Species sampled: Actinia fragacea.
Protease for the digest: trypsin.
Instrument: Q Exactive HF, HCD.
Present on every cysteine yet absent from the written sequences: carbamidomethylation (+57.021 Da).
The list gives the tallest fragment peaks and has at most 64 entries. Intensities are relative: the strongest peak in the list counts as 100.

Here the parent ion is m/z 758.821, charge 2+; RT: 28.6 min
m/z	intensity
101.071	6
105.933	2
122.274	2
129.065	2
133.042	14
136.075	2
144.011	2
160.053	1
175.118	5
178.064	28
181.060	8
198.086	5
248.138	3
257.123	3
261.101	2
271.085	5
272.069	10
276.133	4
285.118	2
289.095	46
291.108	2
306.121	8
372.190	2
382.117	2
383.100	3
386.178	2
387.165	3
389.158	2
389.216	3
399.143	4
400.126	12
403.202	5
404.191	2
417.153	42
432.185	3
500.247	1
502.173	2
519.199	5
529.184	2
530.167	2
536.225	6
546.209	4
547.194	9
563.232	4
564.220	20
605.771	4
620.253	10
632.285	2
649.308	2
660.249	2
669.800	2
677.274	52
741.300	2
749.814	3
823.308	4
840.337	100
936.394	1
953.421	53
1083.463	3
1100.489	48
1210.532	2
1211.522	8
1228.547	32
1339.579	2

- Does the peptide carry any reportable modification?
  No modification to report.

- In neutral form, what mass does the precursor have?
  1515.627 Da, from (m/z − 1.00728) × 2.

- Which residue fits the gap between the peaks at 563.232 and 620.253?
  Observed difference: 57.021. Matching residue: glycine (G). Residue mass: 57.021.

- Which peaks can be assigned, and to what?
  175.118: y1 +R | 403.202: y4 +GGN | 563.232: y5 +C | 620.253: y6 +G | 677.274: y7 +G | 840.337: y8 +Y | 953.421: y9 +I | 1100.489: y10 +F | 1228.547: y11 +Q | 289.095: b2 +CQ | 417.153: b3 +Q | 564.220: b4 +F | 386.178: y4-NH3 | 660.249: y7-NH3 | 823.308: y8-NH3 | 1083.463: y10-NH3 | 1211.522: y11-NH3 | 1339.579: y12-NH3 | 271.085: b2-H2O | 272.069: b2-NH3 | 399.143: b3-H2O | 400.126: b3-NH3 | 546.209: b4-H2O | 547.194: b4-NH3 | 936.394: b8-H2O | 133.042: a1 | 261.101: a2 | 389.158: a3 | 536.225: a4 | 749.814: precursor-H2O^2 | 248.138: internal QF-CO | 257.123: internal QQ | 276.133: internal QF | 389.216: internal QFI | 404.191: internal QQF | 101.071: immonium Q | 136.075: immonium Y

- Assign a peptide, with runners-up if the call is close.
  CQQFIYGGCGGNR, 99%

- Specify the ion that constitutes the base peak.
  What appears at m/z 840.337 is y8, namely the last 8 residues (YGGCGGNR), charge 1+.